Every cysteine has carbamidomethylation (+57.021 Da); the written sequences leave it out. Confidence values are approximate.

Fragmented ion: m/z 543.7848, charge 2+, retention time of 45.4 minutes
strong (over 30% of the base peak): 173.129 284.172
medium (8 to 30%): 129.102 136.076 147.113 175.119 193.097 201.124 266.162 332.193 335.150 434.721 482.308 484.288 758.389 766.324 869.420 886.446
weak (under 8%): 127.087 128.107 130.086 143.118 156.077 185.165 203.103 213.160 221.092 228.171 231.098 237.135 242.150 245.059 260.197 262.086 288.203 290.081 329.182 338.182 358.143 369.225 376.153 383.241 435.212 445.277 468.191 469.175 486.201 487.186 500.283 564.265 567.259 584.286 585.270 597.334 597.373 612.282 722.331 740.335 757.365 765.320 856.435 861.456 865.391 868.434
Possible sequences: {"SIQ[+0.9840]CLTVHK": 0.99}
PTMs: deamidation on Q3
Elemental formula: C46H79N13O15S
Error: +1.0 ppm
Intensity explained: 56%
Protein: WD repeat-containing protein 1 (WDR1, O75083)
Protein's organism: Homo sapiens
Neutral mass: 1085.555 Da
Order taken from the database: S1-I2, Q3-C4
Ions assigned:
ion	m/z
y1-18	129.102
y1-17	130.086
y1	147.113
a2	173.129
b2	201.124
VH internal	237.135
Q[+0.9840]C-28 internal	262.086
y2-18	266.162
y2	284.172
Q[+0.9840]C internal	290.081
TVH internal	338.182
y3	383.241
y7-18^2	434.721
y7-17^2	435.212
y4	484.288
b5-18	585.270
y5	597.373
y7-18	868.434
y7-17	869.420
y7	886.446

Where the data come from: Organism: Homo sapiens. The digesting enzyme was trypsin. Fragmented by HCD.